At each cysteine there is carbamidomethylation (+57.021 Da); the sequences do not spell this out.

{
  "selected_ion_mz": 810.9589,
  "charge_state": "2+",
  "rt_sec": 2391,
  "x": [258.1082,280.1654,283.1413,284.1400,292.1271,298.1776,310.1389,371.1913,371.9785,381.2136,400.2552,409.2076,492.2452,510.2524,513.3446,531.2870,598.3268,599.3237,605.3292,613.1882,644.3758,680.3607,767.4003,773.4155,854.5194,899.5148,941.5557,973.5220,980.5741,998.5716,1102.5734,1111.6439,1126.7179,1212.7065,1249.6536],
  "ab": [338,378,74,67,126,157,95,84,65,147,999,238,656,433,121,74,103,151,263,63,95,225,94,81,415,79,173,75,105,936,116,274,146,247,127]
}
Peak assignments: 400.26: y4, 513.34: y5 +L, 644.38: y6 +M, 854.52: y8 +PL, 941.56: y9 +S, 998.57: y10 +G, 1111.64: y11 +L, 1212.71: y12 +T, 310.14: b3 +(pyro)-QTP, 409.21: b4 +V, 510.25: b5 +T, 680.36: b7 +LG, 767.40: b8 +S, 980.57: y10-H2O, 292.13: b3-H2O, 492.25: b5-H2O, 605.33: b6-H2O, 381.21: a4, 280.17: TPV-H2O internal, 298.18: TPV internal
Best candidate: (pyro)-QTPVTLGSPLMLPVGK (99%)
Modifications: cyclisation to pyroglutamate on the N-terminus | Formula: C74H125N17O21S | Protein match: Serine/threonine protein kinase (MXAN_4700, Q1D3A7) | Protein's organism: Myxococcus xanthus | Observed mass: 1619.903 Da | Order not fixed by the main ion series: Q1-P3, P9-L10, P13-K16

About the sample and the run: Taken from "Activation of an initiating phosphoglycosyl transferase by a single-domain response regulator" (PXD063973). Sample source (organism): Myxococcus xanthus DK 1622. Sample conditions: strain: DK1622 background; material: cells. For digestion, trypsin was used. How were the spectra acquired? On Orbitrap Exploris 480, using HCD.